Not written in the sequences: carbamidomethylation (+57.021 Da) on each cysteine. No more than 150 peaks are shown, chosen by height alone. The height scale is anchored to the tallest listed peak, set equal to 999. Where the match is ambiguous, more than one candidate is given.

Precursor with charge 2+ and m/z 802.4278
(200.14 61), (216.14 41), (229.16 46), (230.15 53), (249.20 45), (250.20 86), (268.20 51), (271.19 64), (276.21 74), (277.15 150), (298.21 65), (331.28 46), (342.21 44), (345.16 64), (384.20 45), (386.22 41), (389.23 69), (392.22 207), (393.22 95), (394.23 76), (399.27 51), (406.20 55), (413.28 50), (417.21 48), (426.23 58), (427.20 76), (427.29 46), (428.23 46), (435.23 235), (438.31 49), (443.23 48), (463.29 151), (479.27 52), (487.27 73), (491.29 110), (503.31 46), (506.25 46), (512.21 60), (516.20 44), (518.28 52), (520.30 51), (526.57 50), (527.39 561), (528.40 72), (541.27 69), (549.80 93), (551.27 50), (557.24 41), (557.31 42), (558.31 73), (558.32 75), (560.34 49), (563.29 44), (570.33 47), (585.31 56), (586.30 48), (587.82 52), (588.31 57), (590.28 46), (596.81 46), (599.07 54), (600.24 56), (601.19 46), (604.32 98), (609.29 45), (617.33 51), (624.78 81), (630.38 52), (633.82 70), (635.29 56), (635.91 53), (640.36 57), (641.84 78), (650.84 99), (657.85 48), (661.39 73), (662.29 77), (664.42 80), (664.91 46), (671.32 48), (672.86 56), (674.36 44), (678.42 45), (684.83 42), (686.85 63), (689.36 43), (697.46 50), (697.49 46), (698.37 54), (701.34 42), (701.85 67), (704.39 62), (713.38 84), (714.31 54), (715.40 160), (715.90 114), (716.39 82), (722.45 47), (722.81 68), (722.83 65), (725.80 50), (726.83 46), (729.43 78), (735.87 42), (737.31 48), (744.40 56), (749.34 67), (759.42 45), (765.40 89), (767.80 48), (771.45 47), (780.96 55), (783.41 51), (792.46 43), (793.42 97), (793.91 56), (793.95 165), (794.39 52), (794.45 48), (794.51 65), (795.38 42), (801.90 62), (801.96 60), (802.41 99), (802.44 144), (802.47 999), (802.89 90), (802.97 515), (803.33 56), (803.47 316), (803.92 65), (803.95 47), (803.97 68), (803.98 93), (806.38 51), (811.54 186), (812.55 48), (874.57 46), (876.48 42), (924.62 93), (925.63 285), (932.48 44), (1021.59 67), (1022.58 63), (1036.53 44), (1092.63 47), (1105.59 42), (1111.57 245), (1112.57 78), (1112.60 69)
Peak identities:
331.28	y3 +AIK
527.39	y5 +PV
697.46	y7 +GL
811.54	y8 +N
924.62	y9 +I
277.15	b2 +FE
435.23	b4 +GT
413.28	y4-NH3
417.21	b4-H2O
662.29	b6-H2O
249.20	a2
812.55	y8 iso1
Possible sequences:
- FEGTNMINGLPVAIK	99%
Formula: C72H118N18O21S
Matched intensity: 13%
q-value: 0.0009
Species: Saccharomyces cerevisiae
Measured neutral mass: 1602.841 Da
Peptide ends: one end was not made by the enzyme
Residues whose order the peaks leave open: F1-E2, G3-T4, N5-M6, G9-L10, P11-V12, A13-K15

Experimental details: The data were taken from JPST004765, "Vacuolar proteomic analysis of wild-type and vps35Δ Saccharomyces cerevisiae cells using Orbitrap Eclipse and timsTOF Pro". Organism of origin: Saccharomyces cerevisiae. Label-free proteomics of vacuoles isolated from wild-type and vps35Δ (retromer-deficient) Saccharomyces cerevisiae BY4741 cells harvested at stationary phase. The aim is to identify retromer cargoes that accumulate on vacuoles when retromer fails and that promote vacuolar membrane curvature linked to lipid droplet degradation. The sample was digested using trypsin. MS2 resolution: low (0.5 m/z tolerance).